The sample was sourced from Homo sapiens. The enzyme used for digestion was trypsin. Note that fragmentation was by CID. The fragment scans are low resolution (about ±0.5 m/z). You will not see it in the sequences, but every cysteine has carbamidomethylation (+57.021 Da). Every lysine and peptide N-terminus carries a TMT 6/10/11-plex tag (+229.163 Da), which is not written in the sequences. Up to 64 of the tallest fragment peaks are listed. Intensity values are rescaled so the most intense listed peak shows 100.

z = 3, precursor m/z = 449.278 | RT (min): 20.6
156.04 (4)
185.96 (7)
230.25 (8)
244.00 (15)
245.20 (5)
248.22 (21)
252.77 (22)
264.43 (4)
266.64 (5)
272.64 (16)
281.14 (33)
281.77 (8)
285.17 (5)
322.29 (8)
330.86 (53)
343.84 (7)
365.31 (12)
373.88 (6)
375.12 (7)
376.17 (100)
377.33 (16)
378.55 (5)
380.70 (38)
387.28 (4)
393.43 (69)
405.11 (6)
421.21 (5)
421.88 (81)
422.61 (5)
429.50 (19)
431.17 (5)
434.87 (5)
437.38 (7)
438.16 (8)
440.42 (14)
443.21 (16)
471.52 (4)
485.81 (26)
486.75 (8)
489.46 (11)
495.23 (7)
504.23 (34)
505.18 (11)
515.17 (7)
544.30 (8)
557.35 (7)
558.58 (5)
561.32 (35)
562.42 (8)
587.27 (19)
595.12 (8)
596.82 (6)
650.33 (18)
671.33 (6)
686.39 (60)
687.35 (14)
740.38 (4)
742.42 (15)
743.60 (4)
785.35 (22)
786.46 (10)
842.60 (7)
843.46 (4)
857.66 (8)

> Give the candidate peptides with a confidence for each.
1. EVVEVGQK: 95%

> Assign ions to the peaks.
y1 +K 376.17 | y2 +Q 504.23 | y2++ 252.77 | y3 +G 561.32 | y3++ 281.14 | y4++ +V 330.86 | b3 +EVV 557.35 | b4 +E 686.39 | b5 +V 785.35 | b5++ 393.43 | b6++ +G 421.88 | y3-NH3 544.30 | prec-H2O+++ 443.21 | y1 isotope 377.33 | y2 isotope 505.18 | y3 isotope 562.42 | b4 isotope 687.35 | b5 isotope 786.46

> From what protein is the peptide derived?
STE20-like serine/threonine-protein kinase (SLK, Q9H2G2), residues 576 to 583.